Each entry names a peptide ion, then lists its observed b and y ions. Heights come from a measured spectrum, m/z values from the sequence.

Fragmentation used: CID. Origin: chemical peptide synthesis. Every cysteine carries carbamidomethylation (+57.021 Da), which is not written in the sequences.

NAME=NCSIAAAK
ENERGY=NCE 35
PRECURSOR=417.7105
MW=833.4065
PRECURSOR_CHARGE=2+
mass/charge  height  Ion
147.113  5  y1
218.150  12  y2
237.158  1  y5^2
275.081  48  b2
289.187  10  y3
360.224  29  y4
360.689  29  y7^2
362.113  5  b3
473.308  15  y5
475.197  1  b4
546.234  3  b5
560.340  100  y6
617.271  2  b6
688.308  2  b7
720.371  3  y7

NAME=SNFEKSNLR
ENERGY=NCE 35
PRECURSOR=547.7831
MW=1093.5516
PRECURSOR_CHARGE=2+
mass/charge  height  Ion
175.119  7  y1
202.082  28  b2
245.143  1  y4^2
288.203  7  y2
309.190  4  y5^2
347.164  1  b6^2
349.151  21  b3
373.711  4  y6^2
402.246  17  y3
404.185  2  b7^2
447.246  86  y7^2
478.193  19  b4
489.278  100  y4
504.267  19  y8^2
606.288  3  b5
617.373  85  y5
693.320  4  b6
746.416  85  y6
807.363  8  b7
893.484  30  y7
920.447  7  b8
1007.527  1  y8

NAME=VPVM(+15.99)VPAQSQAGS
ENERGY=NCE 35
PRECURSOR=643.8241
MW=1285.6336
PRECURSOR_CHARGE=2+
mass/charge  height  Ion
197.128  1  b2
234.108  9  y3
296.197  3  b3
362.167  4  y4
443.232  8  b4
449.199  18  y5
542.301  100  b5
577.258  17  y6
639.353  1  b6
710.391  21  b7
745.348  74  y8
838.449  54  b8
844.416  2  y9
925.481  13  b9
991.451  8  y10
1053.540  59  b10
1090.520  1  y11
1124.577  8  b11
1181.598  1  b12

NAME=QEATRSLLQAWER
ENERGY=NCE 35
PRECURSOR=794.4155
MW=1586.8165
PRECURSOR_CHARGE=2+
mass/charge  height  Ion
258.108  1  b2
304.162  1  y2
329.146  2  b3
337.167  1  b6^2
430.193  1  b4
450.251  1  b8^2
458.256  1  y7^2
490.241  4  y3
501.772  1  y8^2
514.280  1  b9^2
549.799  1  b10^2
561.278  6  y4
579.823  1  y9^2
586.294  3  b5
630.346  2  y10^2
642.838  1  b11^2
665.865  47  y11^2
673.326  3  b6
689.337  8  y5
707.360  2  b12^2
730.386  5  y12^2
786.410  100  b7
802.421  5  y6
899.495  5  b8
915.505  5  y7
1002.537  14  y8
1027.553  7  b9
1098.590  7  b10
1158.638  1  y9
1259.686  1  y10
1284.670  5  b11
1330.723  1  y11
1413.712  13  b12
1459.765  1  y12

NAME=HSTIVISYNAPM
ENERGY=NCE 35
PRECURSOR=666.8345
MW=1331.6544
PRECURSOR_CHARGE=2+
mass/charge  height  Ion
225.098  1  b2
247.111  43  y2
318.148  5  y3
326.146  1  b3
326.195  1  b6^2
432.191  3  y4
439.230  3  b4
451.243  1  b8^2
508.264  1  b9^2
538.298  12  b5
543.783  10  b10^2
592.309  57  b11^2
595.254  9  y5
651.382  52  b6
682.286  29  y6
738.414  9  b7
795.371  11  y7
894.439  4  y8
901.478  7  b8
1007.523  1  y9
1015.521  9  b9
1086.558  100  b10
1108.571  1  y10
1183.611  4  b11
1195.603  1  y11